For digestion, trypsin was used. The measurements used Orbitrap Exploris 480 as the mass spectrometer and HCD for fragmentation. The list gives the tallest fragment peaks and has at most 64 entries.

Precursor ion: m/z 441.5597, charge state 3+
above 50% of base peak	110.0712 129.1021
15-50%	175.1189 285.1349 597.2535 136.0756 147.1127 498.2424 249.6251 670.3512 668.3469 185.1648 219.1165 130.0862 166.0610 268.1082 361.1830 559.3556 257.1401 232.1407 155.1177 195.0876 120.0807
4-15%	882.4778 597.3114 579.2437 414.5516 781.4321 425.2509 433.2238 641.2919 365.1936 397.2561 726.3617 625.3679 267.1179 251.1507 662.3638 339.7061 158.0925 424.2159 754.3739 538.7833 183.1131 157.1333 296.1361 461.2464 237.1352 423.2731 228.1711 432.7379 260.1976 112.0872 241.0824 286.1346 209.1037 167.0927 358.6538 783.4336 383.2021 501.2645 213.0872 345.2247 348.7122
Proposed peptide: M[Oxidation]VGHTIAVHEGR
ID confidence: high, 99%
Elemental formula: C55H91N19O17S
Mass error: +0.9 ppm
Share of listed intensity explained: 37%
Cleavages seen: 9 of 11
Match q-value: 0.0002
Measured neutral mass: 1321.657 Da
Cleavage: one end was not made by the enzyme
Order not shown by the fragments: M1-V2, G3-H4
Ions assigned: y1 = 175.1189 | y2 = 232.1407 | y3 = 361.1830 | y4 = 498.2424 | y4^2 = 249.6251 | y5 = 597.3114 | y6 = 668.3469 | y7 = 781.4321 | y8 = 882.4778 | y10^2 = 538.7833 | b7 = 726.3617 | y1-17 = 158.0925 | y8-18^2 = 432.7379 | y9-18^2 = 501.2645 | b2-64 = 183.1131 | b7-64 = 662.3638 | a2 = 219.1165 | internal GHT = 296.1361 | Imm-H = 110.0712 | Imm-R-17 = 112.0872